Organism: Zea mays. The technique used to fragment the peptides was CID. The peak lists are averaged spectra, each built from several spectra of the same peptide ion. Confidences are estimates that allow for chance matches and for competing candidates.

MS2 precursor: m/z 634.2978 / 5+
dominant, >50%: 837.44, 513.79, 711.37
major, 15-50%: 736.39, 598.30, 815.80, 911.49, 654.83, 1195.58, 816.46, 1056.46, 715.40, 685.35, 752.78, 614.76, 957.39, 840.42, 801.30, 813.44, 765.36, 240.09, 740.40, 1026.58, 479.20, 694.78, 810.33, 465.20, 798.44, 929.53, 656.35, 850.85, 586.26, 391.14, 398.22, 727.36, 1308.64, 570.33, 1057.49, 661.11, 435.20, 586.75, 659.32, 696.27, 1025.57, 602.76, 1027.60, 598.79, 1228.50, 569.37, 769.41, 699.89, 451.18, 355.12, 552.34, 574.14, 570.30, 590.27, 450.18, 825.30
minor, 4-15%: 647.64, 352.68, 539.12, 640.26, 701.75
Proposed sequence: LHFHDC(+57.02)FVN(+0.98)GC(+57.02)DGSVLLDDKPFFIGEK
Confidence: 90%
Other candidates: none in contention
Modified residues: carbamidomethylation on C6, deamidation on N9 and carbamidomethylation on C11 | Molecular formula: C143H207N35O43S2 | Explained intensity: 38% | Bonds covered: 12 of 26 | Order not shown by the fragments: L1-F3, H4-C6, D12-V15, D18-K20, F22-K27
Interpreted peaks: 837.44 (y7), 711.37 (y12++), 598.30 (y10++), 815.80 (b14-NH3++), 654.83 (y11++), 1195.58 (y10), 1056.46 (b8), 614.76 (b10++), 957.39 (b7), 740.40 (y6), 479.20 (b7++), 694.78 (b11++), 810.33 (b6), 586.26 (b9++), 398.22 (b3), 1308.64 (y11), 598.79 (y10++ isotope), 1228.50 (b10)